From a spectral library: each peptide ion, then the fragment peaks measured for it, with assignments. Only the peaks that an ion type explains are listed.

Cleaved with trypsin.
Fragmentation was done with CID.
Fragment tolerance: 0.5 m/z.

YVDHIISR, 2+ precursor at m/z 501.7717
mz=175.1; int=7; label=y1
mz=235.2; int=43; label=a2
mz=262.2; int=12; label=y2
mz=263.2; int=10; label=b2
mz=313.4; int=28; label=y5^2
mz=361.9; int=22; label=y6-18^2
mz=370.9; int=67; label=y6^2
mz=375.4; int=52; label=y3
mz=376.3; int=9; label=y3 isotope
mz=378.3; int=6; label=b3
mz=411.4; int=11; label=y7-18^2
mz=420.4; int=33; label=y7^2
mz=515.2; int=13; label=b4
mz=600.4; int=7; label=a5
mz=625.4; int=41; label=y5
mz=626.4; int=16; label=y5 isotope
mz=628.4; int=21; label=b5
mz=629.3; int=6; label=b5 isotope
mz=722.5; int=9; label=y6-18
mz=740.5; int=100; label=y6
mz=839.5; int=4; label=y7
Conf.: 99%

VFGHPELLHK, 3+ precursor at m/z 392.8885
mz=120.1; int=3; label=immonium F
mz=219.1; int=13; label=a2
mz=247.2; int=6; label=b2
mz=437.4; int=2; label=y7^2
mz=441.3; int=5; label=b4
mz=456.9; int=31; label=y8-18^2
mz=466.0; int=78; label=y8^2
mz=510.3; int=4; label=y4
mz=515.9; int=4; label=b9^2
mz=530.5; int=43; label=y9-18^2
mz=539.5; int=100; label=y9^2
mz=718.4; int=3; label=y6-18
mz=719.5; int=1; label=y6-18 isotope
mz=736.5; int=8; label=y6
mz=737.4; int=3; label=y6 isotope
Conf.: 99%

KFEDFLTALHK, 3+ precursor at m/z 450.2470
mz=147.1; int=3; label=y1
mz=266.2; int=3; label=y2-18
mz=276.2; int=6; label=b2
mz=284.3; int=4; label=y2
mz=285.4; int=20; label=y5^2
mz=468.3; int=36; label=y4
mz=469.3; int=10; label=y4 isotope
mz=472.9; int=2; label=y8^2
mz=502.2; int=2; label=b4-18
mz=503.2; int=10; label=b4-17
mz=504.3; int=3; label=b4-17 isotope
mz=520.3; int=20; label=b4
mz=521.3; int=5; label=b4 isotope
mz=537.5; int=8; label=y9^2
mz=551.3; int=9; label=y5-18
mz=569.4; int=100; label=y5
mz=570.4; int=24; label=y5 isotope
mz=602.0; int=24; label=b10^2 or y10-18^2
mz=611.0; int=65; label=y10^2
mz=650.3; int=19; label=b5-17
mz=651.3; int=6; label=b5-17 isotope
mz=667.3; int=51; label=b5
mz=668.3; int=19; label=b5 isotope
mz=682.5; int=7; label=y6
mz=780.4; int=15; label=b6
mz=781.5; int=6; label=b6 isotope
mz=944.6; int=2; label=y8
Conf.: 99%

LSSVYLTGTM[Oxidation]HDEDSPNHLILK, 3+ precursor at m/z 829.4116
mz=746.5; int=5; label=b7-18
mz=833.7; int=4; label=y14^2
mz=862.3; int=48; label=y15^2
mz=903.7; int=15; label=y16-18^2 or y8-18
mz=912.7; int=80; label=y16^2
mz=969.3; int=58; label=y17^2
mz=1050.8; int=100; label=y18^2
mz=1100.4; int=15; label=y19^2
mz=1143.8; int=20; label=y20^2
Conf.: 99%